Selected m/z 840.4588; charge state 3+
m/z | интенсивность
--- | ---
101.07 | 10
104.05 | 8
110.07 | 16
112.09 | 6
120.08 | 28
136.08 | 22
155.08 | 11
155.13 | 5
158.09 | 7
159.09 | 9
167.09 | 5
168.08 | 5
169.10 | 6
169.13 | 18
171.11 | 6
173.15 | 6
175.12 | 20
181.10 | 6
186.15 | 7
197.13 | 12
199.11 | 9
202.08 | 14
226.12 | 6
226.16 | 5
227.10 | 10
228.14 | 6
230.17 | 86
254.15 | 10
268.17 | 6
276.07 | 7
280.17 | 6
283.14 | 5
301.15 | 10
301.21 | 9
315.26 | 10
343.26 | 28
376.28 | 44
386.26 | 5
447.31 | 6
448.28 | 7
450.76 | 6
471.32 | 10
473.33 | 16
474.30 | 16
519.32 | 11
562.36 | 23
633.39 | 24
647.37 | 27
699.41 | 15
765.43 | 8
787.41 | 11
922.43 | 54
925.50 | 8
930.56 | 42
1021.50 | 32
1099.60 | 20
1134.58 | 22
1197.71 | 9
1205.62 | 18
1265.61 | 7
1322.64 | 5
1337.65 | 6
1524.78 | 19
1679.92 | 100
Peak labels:
mz,ion
376.28,y1
562.36,y2
633.39,y3
930.56,y6
1197.71,y9
301.21,b1
448.28,b2
519.32,b3
647.37,b4
922.43,b6
1021.50,b7
1134.58,b8
1265.61,b9
1322.64,b10
254.15,int. GPV
268.17,int. PVA
101.07,imm. Q
104.05,imm. M
120.08,imm. F
159.09,imm. W
230.17,cleaved tag
Possible sequences:
1. [TMT6plex]-AFAQC[Carbamidomethyl]DVIMGPVAPTVAWK[TMT6plex] - 99%
Modified residues: a TMT 6/10/11-plex tag on the N-terminus, carbamidomethylation on C5 and a TMT 6/10/11-plex tag on K19
Chemical formula: C110[13C]8H185N25[15N]2O29S2
Precursor mass error: +2.5 ppm
Cleavages seen: 13 of 18
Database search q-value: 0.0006
Protein match: Glutamyl-tRNA(Gln) amidotransferase subunit A (gatA, Q0KFF8)
Location: 406-424
Neutral mass: 2518.355 Da

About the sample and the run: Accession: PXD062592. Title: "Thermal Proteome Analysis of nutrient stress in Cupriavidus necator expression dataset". Source organism: Cupriavidus necator H16. The protein sample was treated with trypsin for digestion. The instrument in this experiment was Q Exactive. Charge deconvolution was applied to those fragments whose charge was readable.